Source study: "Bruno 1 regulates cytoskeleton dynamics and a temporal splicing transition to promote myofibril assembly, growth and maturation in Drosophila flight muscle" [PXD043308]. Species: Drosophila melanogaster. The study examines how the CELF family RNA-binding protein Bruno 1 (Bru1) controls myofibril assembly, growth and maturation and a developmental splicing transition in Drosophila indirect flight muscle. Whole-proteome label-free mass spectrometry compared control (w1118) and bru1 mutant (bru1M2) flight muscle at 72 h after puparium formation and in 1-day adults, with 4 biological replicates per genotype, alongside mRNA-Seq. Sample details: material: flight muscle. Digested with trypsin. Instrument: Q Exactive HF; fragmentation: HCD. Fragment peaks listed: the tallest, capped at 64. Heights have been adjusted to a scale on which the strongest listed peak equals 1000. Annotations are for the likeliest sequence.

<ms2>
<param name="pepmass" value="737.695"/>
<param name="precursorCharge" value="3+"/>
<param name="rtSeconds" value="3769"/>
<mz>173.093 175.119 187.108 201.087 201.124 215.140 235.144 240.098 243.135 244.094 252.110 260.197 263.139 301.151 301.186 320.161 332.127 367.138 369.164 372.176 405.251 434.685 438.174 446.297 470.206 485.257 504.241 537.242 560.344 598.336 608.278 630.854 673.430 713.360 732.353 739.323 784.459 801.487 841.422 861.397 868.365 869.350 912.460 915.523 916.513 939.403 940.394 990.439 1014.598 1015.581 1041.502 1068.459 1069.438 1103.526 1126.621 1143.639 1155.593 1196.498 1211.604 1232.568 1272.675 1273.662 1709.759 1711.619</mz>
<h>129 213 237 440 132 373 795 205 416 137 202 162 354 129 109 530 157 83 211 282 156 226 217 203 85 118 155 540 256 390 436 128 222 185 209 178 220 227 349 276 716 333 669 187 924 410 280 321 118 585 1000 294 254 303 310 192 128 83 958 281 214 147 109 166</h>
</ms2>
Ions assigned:
215.14,y3-NH3^2
252.11,b2
260.20,y2
332.13,int. AEM
367.14,b3
369.16,b7^2
434.69,b8^2
438.17,b4
446.30,y3
470.21,b9^2
537.24,b5
560.34,y4
608.28,b6
673.43,y5
784.46,y6-NH3
801.49,y6
868.37,b8
916.51,y7
939.40,b9
1015.58,y8
1126.62,y9-NH3
1143.64,y9
1196.50,b11
1272.68,y10
Match: HNDAVAEMAEQVDQLNK[Carboxymethyl]LK, probability 70% or anything else, probability 30%